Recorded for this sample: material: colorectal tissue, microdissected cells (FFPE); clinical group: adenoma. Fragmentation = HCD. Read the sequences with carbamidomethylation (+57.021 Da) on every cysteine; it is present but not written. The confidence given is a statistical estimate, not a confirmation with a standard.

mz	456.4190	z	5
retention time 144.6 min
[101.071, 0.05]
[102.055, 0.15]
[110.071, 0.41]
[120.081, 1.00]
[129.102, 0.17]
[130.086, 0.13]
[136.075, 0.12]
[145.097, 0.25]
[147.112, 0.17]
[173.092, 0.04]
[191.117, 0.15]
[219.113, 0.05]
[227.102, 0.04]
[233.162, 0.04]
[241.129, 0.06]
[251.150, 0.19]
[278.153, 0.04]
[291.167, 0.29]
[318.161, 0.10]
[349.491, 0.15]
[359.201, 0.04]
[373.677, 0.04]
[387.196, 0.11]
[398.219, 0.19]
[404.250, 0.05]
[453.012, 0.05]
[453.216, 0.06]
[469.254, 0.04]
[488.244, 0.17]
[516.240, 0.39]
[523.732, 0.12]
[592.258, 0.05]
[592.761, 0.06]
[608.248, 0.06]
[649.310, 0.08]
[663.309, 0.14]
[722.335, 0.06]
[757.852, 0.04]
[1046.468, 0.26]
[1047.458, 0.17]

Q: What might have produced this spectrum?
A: TREEFTAFLHPEEFEHMK, probability 0.99

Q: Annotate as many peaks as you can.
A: 102.06 is immonium E; 110.07 is immonium H; 120.08 is immonium F; 129.10 is y1-18; 130.09 is y1-17; 145.10 is internal TA-28; 147.11 is y1; 173.09 is internal TA; 191.12 is internal AF-28; 219.11 is internal AF; 227.10 is internal PE; 241.13 is b2-17; 251.15 is internal LH; 278.15 is y2; 349.49 is y8^3; 359.20 is a3; 373.68 is b6-18^2; 387.20 is b3; 398.22 is internal FLH; 453.01 is p-17^5; 453.22 is p-17^5+i; 469.25 is internal AFLH; 488.24 is a4; 516.24 is b4; 523.73 is y8^2; 592.26 is y9^2; 592.76 is y9^2+i; 663.31 is b5; 722.34 is y11^2; 757.85 is y12^2; 1046.47 is y8

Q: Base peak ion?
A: The ion immonium F accounts for m/z 120.081: the immonium ion of phenylalanine.

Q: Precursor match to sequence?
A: The m/z should be 456.4178 in theory, so the error is +2.7 ppm.

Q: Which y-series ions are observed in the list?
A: y1, y2, y8, y9, y11 and y12.